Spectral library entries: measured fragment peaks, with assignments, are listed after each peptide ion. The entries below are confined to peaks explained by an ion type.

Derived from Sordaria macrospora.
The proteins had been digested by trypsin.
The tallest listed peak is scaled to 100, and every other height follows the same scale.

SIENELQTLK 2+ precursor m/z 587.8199
84.0448/2.4 imm(E-H2O)
84.0812/2.0 imm(K-NH3)
86.0969/13.4 imm(L/I)
87.0556/2.4 imm(N)
102.0554/3.6 imm(E)
129.1022/2.5 y1-H2O
130.0866/2.3 y1-NH3
147.1127/7.1 y1
173.1286/100.0 a2
201.1234/21.9 b2
215.1396/1.2 internal TL
226.0836/4.2 internal EN-H2O
244.0920/3.5 internal EN
260.1967/3.1 y2
330.1664/1.2 b3
355.1260/3.9 internal ENE-H2O
357.1778/2.2 internal IEN
361.2437/10.5 y3
373.1346/2.7 internal ENE
471.2927/3.5 y4-H2O
472.2767/4.3 y4-NH3
489.3037/8.8 y4
602.3882/11.8 y5
731.4264/6.9 y6
845.4730/16.6 y7
956.5135/7.9 y8-H2O
957.4868/2.4 y8-NH3
974.5133/32.2 y8
Probability: 99%